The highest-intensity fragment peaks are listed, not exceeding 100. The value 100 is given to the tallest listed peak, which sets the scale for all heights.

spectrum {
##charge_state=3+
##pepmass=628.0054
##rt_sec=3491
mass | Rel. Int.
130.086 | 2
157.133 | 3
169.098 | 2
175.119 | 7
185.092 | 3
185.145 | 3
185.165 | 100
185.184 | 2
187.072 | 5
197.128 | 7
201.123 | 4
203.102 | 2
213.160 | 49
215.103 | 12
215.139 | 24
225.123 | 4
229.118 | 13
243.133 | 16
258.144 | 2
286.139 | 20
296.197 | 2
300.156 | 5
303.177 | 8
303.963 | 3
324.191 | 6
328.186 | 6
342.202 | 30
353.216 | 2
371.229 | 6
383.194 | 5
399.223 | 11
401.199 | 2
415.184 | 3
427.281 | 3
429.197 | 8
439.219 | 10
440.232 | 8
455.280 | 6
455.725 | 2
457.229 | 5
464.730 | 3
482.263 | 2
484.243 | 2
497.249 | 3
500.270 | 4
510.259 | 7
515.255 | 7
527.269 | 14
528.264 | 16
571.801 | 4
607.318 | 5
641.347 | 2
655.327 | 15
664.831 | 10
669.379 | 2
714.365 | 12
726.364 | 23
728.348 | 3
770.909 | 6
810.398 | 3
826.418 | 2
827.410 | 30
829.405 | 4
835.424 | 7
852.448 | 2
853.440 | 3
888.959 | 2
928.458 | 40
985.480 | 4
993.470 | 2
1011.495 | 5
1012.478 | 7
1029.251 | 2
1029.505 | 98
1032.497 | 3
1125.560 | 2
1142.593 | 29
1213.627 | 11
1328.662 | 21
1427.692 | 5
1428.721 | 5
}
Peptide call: IVEIVDAITTTAQSHQR
Conf.: firm
Calculated monoisotopic mass: 1880.9956 Da
Mass error: -0.6 ppm
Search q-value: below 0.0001
Taxon: Mus musculus
Observed mass: 1880.994 Da
Marked peaks:
y1+	175.119
int TT-H2O	185.092
a2+	185.165
int DA	187.072
int IT-H2O	197.128
int VE-CO	201.123
int TT	203.102
b2+	213.160
int VD	215.103
int IT	215.139
int EI-H2O	225.123
int VE	229.118
int EI	243.133
int VDA	286.139
int DAI	300.156
y2+	303.177
b3-H2O+	324.191
int IVD	328.186
b3+	342.202
int IVDA	399.223
y3+	440.232
y8-H2O++	455.725
int EIVD	457.229
y8++	464.730
y9++	515.255
y4+	527.269
y10++	571.801
y11++	607.318
y5+	655.327
y12++	664.831
b6+	669.379
y13++	714.365
y6+	726.364
y14++	770.909
y15-H2O++	826.418
y7+	827.410
y15++	835.424
y8+	928.458
y9-H2O+	1011.495
y9-NH3+	1012.478
y9+	1029.505
y10-NH3+	1125.560
y10+	1142.593
y11+	1213.627
y12+	1328.662

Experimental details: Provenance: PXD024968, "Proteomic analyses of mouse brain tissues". This one is from Mus musculus. The sample was digested using trypsin. The spectra come from Q Exactive HF, and fragmentation was by HCD.